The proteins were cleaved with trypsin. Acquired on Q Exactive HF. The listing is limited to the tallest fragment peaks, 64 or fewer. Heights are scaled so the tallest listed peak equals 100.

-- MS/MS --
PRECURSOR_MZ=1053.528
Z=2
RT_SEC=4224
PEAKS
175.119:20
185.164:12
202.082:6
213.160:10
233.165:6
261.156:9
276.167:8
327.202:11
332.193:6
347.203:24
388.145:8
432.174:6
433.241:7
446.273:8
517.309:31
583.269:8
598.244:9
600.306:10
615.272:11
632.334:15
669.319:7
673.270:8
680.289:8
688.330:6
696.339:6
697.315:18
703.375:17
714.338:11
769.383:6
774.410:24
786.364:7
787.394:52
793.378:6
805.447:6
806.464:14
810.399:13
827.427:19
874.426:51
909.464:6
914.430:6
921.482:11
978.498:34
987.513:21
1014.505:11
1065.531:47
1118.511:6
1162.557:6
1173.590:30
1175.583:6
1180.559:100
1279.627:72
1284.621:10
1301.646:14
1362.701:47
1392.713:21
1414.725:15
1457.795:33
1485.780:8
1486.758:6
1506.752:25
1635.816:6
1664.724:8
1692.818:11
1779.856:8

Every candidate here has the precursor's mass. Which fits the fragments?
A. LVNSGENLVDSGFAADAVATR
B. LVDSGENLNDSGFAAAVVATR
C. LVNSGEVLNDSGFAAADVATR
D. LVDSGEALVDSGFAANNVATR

The peptide is LVNSGENLVDSGFAADAVATR (A). The b and y ion matches total 21 for A, 5 for B, 18 for C and 5 for D.

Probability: 0.99
Matched peaks: 175.119: y1, 185.164: a2, 202.082: int NS, 213.160: b2, 276.167: y2, 327.202: b3, 347.203: y3, 388.145: int NSGE, 446.273: y4, 517.309: y5, 583.269: b6-NH3, 632.334: y6, 697.315: b7-NH3, 703.375: y7, 714.338: b7, 774.410: y8, 810.399: b8-NH3, 827.427: b8, 909.464: b9-NH3, 921.482: y9, 978.498: y10, 1065.531: y11, 1162.557: y12-H2O, 1180.559: y12, 1279.627: y13, 1392.713: y14, 1506.752: y15, 1692.818: y17, 1779.856: y18